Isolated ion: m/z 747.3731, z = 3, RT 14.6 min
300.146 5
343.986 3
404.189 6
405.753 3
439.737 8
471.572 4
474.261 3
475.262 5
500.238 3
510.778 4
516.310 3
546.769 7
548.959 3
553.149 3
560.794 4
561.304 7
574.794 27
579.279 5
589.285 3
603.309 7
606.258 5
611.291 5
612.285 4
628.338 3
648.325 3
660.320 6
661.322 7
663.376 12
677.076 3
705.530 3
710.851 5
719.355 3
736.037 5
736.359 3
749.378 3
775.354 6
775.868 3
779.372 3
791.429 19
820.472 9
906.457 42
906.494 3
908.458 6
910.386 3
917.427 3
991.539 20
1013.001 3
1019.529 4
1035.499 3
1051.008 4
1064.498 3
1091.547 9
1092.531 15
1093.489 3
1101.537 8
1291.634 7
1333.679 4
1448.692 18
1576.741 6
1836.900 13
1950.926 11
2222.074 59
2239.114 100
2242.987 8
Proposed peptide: DGALAHLLEDVSILSSNGEGGGK via the M+1 peak (unlikely, 25%); none of these (likely, 75%)
Measured neutral mass: 2239.097 Da (M+1 peak)
What each peak is: 660.320 [y14^2+] | 1448.692 [y15] | 906.457 [y18^2+] | 791.429 [b8] | 1035.499 [b10] | 2239.114 [parent]

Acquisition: The protease here was trypsin. Precursors were fragmented using CID; instrument: timsTOF Pro.